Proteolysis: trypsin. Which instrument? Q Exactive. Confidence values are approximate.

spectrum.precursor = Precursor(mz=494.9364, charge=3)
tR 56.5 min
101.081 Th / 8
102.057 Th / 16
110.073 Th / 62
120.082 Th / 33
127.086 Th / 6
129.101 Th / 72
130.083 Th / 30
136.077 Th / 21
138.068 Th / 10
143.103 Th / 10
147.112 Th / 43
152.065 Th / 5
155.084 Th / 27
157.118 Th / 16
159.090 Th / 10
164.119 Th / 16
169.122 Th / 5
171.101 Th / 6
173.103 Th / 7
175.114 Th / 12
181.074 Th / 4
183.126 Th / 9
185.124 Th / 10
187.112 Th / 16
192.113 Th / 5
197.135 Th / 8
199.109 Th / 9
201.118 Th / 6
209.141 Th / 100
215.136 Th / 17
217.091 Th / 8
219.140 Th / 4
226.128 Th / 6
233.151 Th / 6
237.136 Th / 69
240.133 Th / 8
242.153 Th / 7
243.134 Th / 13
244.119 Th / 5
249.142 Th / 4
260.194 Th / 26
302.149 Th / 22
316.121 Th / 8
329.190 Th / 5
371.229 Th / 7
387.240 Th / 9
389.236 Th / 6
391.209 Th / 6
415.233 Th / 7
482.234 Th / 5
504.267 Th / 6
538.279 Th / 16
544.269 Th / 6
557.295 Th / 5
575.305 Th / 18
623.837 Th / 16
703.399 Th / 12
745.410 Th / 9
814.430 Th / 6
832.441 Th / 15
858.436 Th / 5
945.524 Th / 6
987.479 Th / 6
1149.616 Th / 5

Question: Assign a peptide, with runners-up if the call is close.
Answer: HVPGFIEKADELK
ID confidence: 99%
Not ruled out: none

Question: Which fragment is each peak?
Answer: 147.112: y1 | 260.194: y2 | 389.236: y3 | 504.267: y4 | 575.305: y5 | 703.399: y6 | 832.441: y7 | 945.524: y8 | 1149.616: y10 | 623.837: y11^2 | 237.136: b2 | 391.209: b4 | 538.279: b5 | 129.101: y1-H2O | 371.229: y3-H2O | 557.295: y5-H2O | 814.430: y7-H2O | 209.141: a2 | 243.134: int(IE) | 302.149: int(PGF) | 415.233: int(PGFI) | 110.073: imm H | 120.082: imm F

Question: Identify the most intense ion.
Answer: You are looking at a2 at m/z 209.141, which corresponds to the first 2 residues (HV), charge 1+, minus CO.